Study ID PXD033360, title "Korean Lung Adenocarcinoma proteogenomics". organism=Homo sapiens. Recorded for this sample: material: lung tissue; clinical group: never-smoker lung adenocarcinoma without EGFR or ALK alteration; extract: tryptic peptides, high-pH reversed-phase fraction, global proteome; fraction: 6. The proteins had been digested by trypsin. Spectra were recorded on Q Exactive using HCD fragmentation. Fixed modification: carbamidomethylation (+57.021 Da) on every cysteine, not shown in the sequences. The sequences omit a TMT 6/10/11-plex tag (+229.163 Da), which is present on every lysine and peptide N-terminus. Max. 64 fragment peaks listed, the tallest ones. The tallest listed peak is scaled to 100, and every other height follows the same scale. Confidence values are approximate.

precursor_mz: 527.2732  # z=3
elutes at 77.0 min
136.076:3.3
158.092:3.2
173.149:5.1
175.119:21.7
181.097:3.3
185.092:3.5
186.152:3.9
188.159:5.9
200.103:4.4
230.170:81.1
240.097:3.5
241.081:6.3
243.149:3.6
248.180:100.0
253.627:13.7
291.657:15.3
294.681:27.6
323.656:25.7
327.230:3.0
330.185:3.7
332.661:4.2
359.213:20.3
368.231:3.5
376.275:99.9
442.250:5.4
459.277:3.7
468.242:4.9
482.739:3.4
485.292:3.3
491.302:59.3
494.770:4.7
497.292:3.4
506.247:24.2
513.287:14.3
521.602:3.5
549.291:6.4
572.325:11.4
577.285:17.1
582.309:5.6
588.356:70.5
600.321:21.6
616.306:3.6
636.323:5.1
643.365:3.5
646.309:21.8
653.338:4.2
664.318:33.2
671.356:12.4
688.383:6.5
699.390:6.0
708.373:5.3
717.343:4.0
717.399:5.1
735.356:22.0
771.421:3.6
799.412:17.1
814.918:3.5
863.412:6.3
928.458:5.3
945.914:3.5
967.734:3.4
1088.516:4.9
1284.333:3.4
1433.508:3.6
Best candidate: EM(+15.99)ASAQEPDK
Conf.: 99%
Molecular formula: C60[13C]8H112N14[15N]2O24S
Calculated mass: 1578.7965 Da
Precursor mass error: +0.8 ppm
Bonds covered: 9 of 9
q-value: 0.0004
Source protein: [F-actin]-monooxygenase MICAL2 (MICAL2, O94851)
Precursor neutral mass: 1578.798 Da
Stretches of unproven order: none
Peak annotations: 376.275: y_1+, 230.170: tag ion, 588.356: y_3+, 491.302: y_2+, 664.318: b_4+, 294.681: y_3++, 506.247: b_2+, 735.356: b_5+, 646.309: b_4-H2O+, 600.321: b_4-CH4SO+, 359.213: b_1+, 577.285: b_3+, 799.412: b_6-CH4SO+, 513.287: b_3-CH4SO+, 671.356: b_5-CH4SO+, 549.291: a_3+, 863.412: b_6+, 699.390: y_4-H2O+, 442.250: b_2-CH4SO+, 928.458: b_7-CH4SO+, 636.323: a_4+, 717.399: y_4+, 200.103: internal AQ, 717.343: b_5-H2O+, 521.602: prec-NH3+++